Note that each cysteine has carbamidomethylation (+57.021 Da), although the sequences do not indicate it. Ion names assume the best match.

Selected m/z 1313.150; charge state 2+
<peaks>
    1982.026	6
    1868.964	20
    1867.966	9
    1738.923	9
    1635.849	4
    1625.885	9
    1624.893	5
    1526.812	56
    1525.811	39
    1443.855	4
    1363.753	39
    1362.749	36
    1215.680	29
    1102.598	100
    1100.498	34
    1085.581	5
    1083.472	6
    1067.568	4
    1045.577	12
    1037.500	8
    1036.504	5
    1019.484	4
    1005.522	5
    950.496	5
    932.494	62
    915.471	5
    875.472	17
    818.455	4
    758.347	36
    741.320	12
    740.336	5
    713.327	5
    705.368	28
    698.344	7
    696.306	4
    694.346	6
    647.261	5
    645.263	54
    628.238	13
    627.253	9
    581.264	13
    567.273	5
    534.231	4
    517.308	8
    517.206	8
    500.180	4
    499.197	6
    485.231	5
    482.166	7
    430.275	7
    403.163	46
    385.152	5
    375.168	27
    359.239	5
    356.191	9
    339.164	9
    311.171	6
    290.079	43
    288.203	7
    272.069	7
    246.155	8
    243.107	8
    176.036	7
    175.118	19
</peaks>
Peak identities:
175.118,y1 +R
246.155,y2 +A
359.239,y3 +L
430.275,y4 +A
517.308,y5 +S
705.368,y7 +GM
818.455,y8 +I
875.472,y9 +G
932.494,y10 +G
1045.577,y11 +I
1102.598,y12 +G
1215.680,y13 +I
1362.749,y14 +F
1525.811,y15 +Y
1624.893,y16 +V
1738.923,y17 +N
1867.966,y18 +E
176.036,b1 +(fo)-M(ox)
290.079,b2 +N
403.163,b3 +L
517.206,b4 +N
645.263,b5 +Q
758.347,b6 +I
1100.498,b9 +ENV
915.471,y10-NH3
1085.581,y12-NH3
272.069,b2-H2O
339.164,b3-CH4SO
385.152,b3-H2O
499.197,b4-H2O
500.180,b4-NH3
581.264,b5-CH4SO
627.253,b5-H2O
628.238,b5-NH3
694.346,b6-CH4SO
740.336,b6-H2O
741.320,b6-NH3
1036.504,b9-CH4SO
1083.472,b9-NH3
375.168,a3
243.107,int. NQ
356.191,int. LNQ
485.231,int. NQIE
1363.753,y14+i
1526.812,y15+i
1625.885,y16+i
1868.964,y18+i
Candidate: (fo)-M(ox)NLNQIENVYFIGIGGIGMSALAR 0.85
Chemical formula: C115H185N31O35S2 | Explained intensity: 91% | Backbone bonds with an ion: 22 of 23 | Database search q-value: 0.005 | Protein match: UDP-N-acetylmuramate--L-alanine ligase (murC, A5FIY4) | Organism: Flavobacterium johnsoniae | Measured neutral mass: 2624.285 Da

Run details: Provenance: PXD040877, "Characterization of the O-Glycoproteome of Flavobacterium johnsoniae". The sample derives from Flavobacterium johnsoniae UW101. Cells fractionated into membrane, soluble and culture fluid; SDS-PAGE, 12 gel bands excised, in-gel trypsin digestion; label-free LC-MS/MS on Orbitrap Fusion Lumos. Sample details: strain: UW101; material: soluble fraction; extract: SDS-PAGE gel bands, trypsin digest. The sample was digested using trypsin. The spectra were recorded on Orbitrap Fusion Lumos.